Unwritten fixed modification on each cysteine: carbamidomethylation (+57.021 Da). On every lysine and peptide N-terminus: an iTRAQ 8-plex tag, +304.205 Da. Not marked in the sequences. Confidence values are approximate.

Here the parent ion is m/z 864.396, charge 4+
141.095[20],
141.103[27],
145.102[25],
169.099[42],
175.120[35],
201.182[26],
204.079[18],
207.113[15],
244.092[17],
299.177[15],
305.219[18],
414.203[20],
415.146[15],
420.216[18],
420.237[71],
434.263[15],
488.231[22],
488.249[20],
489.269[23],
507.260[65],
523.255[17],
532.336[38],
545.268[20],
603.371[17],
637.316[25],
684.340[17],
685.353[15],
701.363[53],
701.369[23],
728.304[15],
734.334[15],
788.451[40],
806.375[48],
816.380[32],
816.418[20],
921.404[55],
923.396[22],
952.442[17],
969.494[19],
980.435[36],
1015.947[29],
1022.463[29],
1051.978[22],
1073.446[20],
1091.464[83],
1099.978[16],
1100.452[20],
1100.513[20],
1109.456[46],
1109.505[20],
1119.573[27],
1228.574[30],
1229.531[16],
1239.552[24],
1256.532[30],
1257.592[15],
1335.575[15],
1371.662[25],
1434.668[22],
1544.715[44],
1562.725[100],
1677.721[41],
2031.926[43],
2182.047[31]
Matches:
1. DSPSDDTSFPAAGGPAN(+0.98)QVAFEGDDGRPSER (0.55)
2. DSPSDDTSFPAAGGPANQ(+0.98)VAFEGDDGRPSER (0.10)
3. DSPSDDTSFPAAGGPANQVAFEGDDGRPSER at M+1 (0.10)
Neutral mass: 3453.555 Da
Labelled peaks (first sequence): 1562.725 [y(14)], 1091.464 [b(8)-H2O], 420.237 [b(1)], 921.404 [b(6)], 806.375 [b(5)], 1544.715 [y(14)-H2O], 1677.721 [y(15)], 980.435 [y(19)(2+)], 175.120 [y(1)], 1022.463 [b(7)], 1015.947 [y(20)(2+)], 701.369 [y(6)], 489.269 [b(2)-H2O], 1434.668 [y(13)], 1100.452 [y(10)-NH3], 488.249 [y(4)], 1109.505 [b(8)], 684.340 [y(6)-NH3], 1335.575 [y(12)], 415.146 [PSDD internal]

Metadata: The sample derives from Arachis hypogaea. Conditions of this sample: run type: fraction series; material: shell; extract: high-pH reversed-phase peptide fraction; itraq channels: mixed treatment conditions. The digesting enzyme was trypsin. The data come from TripleTOF 5600.